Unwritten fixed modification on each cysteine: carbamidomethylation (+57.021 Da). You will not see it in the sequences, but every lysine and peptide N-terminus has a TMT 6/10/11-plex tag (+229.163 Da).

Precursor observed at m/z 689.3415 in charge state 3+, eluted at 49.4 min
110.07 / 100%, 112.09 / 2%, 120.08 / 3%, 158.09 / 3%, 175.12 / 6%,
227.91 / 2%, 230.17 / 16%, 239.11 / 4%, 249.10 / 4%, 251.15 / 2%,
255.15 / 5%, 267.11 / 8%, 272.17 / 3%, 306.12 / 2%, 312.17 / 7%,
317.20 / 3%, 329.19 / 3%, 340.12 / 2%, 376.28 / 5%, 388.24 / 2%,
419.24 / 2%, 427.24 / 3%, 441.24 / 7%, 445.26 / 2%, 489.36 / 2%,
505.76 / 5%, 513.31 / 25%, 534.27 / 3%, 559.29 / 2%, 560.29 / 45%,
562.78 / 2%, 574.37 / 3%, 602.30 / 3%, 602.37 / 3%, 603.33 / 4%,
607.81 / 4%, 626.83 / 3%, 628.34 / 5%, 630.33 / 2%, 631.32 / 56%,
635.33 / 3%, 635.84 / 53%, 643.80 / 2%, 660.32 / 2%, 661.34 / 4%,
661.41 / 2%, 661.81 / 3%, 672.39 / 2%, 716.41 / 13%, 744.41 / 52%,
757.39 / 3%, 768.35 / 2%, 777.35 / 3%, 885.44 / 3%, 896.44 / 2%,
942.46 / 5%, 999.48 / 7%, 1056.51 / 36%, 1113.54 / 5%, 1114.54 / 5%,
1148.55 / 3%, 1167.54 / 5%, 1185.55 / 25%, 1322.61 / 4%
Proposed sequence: SAGDALHEGGGGAEDALGPR, high, 99%
Mods: only the fixed ones
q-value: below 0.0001
Protein: Formin-2 (FMN2, Q9NZ56)
Taxon: Homo sapiens
Neutral mass: 2065.003 Da
Peaks accounted for:
175.12	y1
272.17	y2
329.19	y3
513.31	y5
628.34	y6
757.39	y7
885.44	y9
942.46	y10
999.48	y11
1056.51	y12
1185.55	y13
1322.61	y14
661.81	y14++
317.20	b1
388.24	b2
445.26	b3
560.29	b4
631.32	b5
744.41	b6
441.24	b7++
505.76	b8++
534.27	b9++
562.78	b10++
777.35	b15++
158.09	y1-NH3
255.15	y2-NH3
312.17	y3-NH3
1167.54	y13-H2O
768.35	b15-H2O++
603.33	a5
716.41	a6
239.11	HE-CO internal
249.10	HE-H2O internal
251.15	LH internal
267.11	HE internal
110.07	H immonium
112.09	R-NH3 immonium
230.17	cleaved tag

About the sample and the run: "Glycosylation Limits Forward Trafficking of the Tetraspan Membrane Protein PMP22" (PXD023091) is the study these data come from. Sample origin: Homo sapiens. The study asks how N-glycosylation and ER quality control factors limit plasma membrane trafficking of PMP22 and its Charcot-Marie-Tooth disease variants. Myc-tagged wild type, glycosylation-deficient N41Q and unstable L16P PMP22 were expressed in HEK293 cells and co-immunoprecipitated with anti-myc beads; interacting proteins were quantified by TMT 6-plex against mock (untagged) controls. Sample details: strain: HEK293; material: cell lysate; treatment: anti-myc co-immunoprecipitation (PMP22 bait); extract: anti-myc immunoprecipitate; method: TMT 6-plex, MudPIT LC-MS/MS. Cleaved with trypsin. Fragmentation method: HCD.